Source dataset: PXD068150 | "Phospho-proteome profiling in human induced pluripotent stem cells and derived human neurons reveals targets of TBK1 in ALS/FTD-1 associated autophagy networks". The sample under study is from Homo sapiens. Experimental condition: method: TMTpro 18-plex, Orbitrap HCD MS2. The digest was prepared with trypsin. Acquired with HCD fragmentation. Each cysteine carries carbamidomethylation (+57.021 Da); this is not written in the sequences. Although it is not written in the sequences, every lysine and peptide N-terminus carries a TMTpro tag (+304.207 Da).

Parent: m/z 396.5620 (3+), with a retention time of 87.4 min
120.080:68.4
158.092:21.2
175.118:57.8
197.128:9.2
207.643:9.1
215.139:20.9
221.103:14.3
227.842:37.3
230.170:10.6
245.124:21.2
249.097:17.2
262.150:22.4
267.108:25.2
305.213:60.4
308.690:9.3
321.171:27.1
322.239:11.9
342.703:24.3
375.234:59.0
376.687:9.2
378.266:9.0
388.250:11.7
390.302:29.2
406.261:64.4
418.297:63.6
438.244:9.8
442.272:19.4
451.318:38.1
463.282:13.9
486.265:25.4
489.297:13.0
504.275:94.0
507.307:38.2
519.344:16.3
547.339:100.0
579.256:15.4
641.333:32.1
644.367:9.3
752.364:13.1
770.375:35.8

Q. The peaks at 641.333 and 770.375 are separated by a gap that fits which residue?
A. The residue matching the gap of 129.042 is glutamate (E), residue mass 129.043.

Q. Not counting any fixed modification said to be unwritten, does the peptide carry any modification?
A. None.

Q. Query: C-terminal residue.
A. Arginine, i.e. R.

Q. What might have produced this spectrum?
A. IEHELSR 99%

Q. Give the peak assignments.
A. y1 at 175.118 | y2 at 262.150 | y3 at 375.234 | y4 at 504.275 | y5 at 641.333 | y5^2 at 321.171 | y6 at 770.375 | b1 at 418.297 | b2 at 547.339 | b3^2 at 342.703 | y1-NH3 at 158.092 | y2-NH3 at 245.124 | y4-H2O at 486.265 | y6-H2O at 752.364 | y6-H2O^2 at 376.687 | a1 at 390.302 | a2 at 519.344 | int. EH-H2O at 249.097 | int. EH at 267.108 | cleaved tag at 305.213

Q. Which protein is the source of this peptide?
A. Probable JmjC domain-containing histone demethylation protein 2C (JMJD1C, Q15652), residues 677 to 683.

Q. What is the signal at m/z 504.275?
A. mz=504.275; ion=y4; description=the last 4 residues (ELSR), charge 1+

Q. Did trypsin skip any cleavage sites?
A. Missed sites: 0.